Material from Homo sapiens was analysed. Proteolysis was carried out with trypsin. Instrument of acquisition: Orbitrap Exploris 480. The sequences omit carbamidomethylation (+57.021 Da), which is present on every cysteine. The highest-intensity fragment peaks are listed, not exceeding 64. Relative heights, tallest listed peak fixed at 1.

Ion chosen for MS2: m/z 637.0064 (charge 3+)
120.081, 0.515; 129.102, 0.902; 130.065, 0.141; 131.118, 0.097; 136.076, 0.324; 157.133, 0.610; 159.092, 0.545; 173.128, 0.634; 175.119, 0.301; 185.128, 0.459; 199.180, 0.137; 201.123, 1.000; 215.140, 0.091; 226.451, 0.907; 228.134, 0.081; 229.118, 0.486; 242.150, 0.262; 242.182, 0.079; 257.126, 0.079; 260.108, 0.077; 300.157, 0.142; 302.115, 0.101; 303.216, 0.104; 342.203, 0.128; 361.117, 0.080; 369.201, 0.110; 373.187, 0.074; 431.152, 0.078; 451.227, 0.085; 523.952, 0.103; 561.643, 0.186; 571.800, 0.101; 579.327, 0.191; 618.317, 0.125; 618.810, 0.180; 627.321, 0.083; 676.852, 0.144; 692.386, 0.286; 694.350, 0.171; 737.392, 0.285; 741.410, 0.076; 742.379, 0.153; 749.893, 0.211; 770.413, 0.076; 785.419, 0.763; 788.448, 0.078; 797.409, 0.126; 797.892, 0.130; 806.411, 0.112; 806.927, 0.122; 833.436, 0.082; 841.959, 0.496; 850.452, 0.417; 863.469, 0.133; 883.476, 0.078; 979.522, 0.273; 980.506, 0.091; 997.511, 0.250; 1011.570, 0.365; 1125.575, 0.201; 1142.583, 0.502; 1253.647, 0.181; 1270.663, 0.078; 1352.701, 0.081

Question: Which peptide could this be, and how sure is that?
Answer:
  ALLQMVQQFGVDFEKR	99%

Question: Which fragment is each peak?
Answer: 120.081 [imm F], 157.133 [a2], 175.119 [y1], 185.128 [b2], 303.216 [y2], 579.327 [y4], 618.317 [y10-H2O++], 618.810 [y10-NH3++], 627.321 [y10++], 676.852 [y11++], 694.350 [y5], 742.379 [y12++], 797.409 [y13-H2O++], 797.892 [y13-NH3++], 806.411 [y13++], 850.452 [y7], 997.511 [y8], 1125.575 [y9], 1253.647 [y10], 1352.701 [y11]

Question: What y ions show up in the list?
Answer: y1, y2, y4, y5, y7, y8, y9, y10, y11, y12 and y13.

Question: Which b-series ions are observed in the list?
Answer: b2.

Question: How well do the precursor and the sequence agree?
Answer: The calculated m/z equals 637.0049; accordingly, the error equals +2.4 ppm.